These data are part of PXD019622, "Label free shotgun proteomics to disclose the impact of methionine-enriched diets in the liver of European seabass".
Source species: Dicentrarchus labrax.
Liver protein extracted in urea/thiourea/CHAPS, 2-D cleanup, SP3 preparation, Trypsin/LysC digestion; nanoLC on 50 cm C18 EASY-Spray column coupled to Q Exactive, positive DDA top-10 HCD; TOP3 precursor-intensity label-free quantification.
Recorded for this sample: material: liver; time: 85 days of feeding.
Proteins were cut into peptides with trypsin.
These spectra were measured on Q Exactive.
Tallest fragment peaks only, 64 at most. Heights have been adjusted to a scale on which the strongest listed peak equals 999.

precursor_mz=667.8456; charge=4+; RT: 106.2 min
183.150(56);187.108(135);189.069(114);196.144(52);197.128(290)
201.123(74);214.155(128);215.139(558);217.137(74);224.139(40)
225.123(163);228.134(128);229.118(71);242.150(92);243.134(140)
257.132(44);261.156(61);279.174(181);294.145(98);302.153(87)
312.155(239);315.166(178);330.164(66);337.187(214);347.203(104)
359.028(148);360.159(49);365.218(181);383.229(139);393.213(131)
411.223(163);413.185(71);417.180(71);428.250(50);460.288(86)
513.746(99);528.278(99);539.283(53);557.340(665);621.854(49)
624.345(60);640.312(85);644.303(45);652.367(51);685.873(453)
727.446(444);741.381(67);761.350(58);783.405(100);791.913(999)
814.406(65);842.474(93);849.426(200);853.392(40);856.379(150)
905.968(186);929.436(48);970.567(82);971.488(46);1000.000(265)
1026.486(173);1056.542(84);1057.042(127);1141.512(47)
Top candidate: ELSVQLGMLDPDERDKDGLPLTAR
Conf.: very high, 99%
Other possibilities: -
PTMs: none; Formula: C113H190N32O40S; Mass error: -0.2 ppm; Matched intensity: 74%; Bond coverage: 15 of 23; Measured neutral mass: 2667.353 Da
Fragment assignments:
mz,ion
187.108,internal-SV
189.069,internal-GM
201.123,internal-LS
214.155,internal-QL-CO
215.139,a2
225.123,b2-H2O
228.134,internal-VQ
229.118,internal-LD
242.150,internal-QL
243.134,b2
279.174,y5++
302.153,internal-LGM
312.155,b3-H2O
315.166,internal-SVQ
330.164,b3
347.203,y3
360.159,internal-MLD
383.229,internal-PLTA
411.223,b4-H2O
417.180,internal-GMLD
428.250,internal-LSVQ
460.288,y4
528.278,y14+++
539.283,b5-H2O
557.340,y5
652.367,b6-H2O
685.873,y12++
727.446,y7
783.405,y14-NH3++
791.913,y14++
842.474,y8
849.426,y15++
905.968,y16++
970.567,y9
971.488,y17++
1000.000,y18++
1056.542,y19++
1057.042,y19++ isotope